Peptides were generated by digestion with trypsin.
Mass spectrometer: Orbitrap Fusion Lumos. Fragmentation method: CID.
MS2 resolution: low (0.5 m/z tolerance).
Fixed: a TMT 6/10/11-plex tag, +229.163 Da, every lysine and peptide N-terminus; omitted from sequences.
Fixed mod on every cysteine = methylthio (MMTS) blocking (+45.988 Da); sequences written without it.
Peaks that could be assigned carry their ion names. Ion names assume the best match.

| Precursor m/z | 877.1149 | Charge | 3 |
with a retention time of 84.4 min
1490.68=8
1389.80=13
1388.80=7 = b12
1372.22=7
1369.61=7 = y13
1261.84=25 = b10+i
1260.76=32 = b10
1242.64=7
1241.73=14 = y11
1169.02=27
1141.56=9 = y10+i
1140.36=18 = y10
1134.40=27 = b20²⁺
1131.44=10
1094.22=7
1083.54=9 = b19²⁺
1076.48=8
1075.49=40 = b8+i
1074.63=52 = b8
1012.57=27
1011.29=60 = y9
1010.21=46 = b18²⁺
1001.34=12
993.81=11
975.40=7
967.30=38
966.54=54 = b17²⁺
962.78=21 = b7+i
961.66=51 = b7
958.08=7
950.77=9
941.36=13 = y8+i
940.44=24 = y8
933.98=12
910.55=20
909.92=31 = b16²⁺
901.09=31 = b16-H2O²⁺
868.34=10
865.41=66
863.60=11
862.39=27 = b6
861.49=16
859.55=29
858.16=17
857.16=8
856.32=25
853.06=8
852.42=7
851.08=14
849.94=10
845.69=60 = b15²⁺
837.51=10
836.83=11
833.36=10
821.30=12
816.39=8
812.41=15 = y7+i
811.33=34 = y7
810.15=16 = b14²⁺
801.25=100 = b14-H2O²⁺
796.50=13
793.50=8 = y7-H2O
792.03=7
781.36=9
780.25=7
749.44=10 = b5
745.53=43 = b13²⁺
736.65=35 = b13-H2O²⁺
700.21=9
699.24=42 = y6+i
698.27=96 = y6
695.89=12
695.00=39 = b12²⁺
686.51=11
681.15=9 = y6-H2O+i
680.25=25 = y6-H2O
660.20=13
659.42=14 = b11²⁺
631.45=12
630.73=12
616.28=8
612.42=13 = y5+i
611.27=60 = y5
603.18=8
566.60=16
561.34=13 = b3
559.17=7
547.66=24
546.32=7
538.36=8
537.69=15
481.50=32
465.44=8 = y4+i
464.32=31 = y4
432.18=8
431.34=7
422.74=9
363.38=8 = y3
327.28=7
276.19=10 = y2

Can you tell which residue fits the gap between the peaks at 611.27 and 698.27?
The two peaks differ by 87.00; this matches serine (S), residue mass 87.03.

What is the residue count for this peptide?
Residue count: 23.

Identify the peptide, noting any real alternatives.
MTVSTLVLGEGATEAEISM[Oxidation]TSTR
Confidence: near certain

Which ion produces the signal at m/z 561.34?
That's b3 at m/z 561.34, in other words the first 3 residues (MTV), charge 1+.

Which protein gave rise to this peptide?
Protein AMBP (AMBP, P02760), residues 63 to 85.

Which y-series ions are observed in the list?
y2, y3, y4, y5, y6, y7, y8, y9, y10, y11 and y13.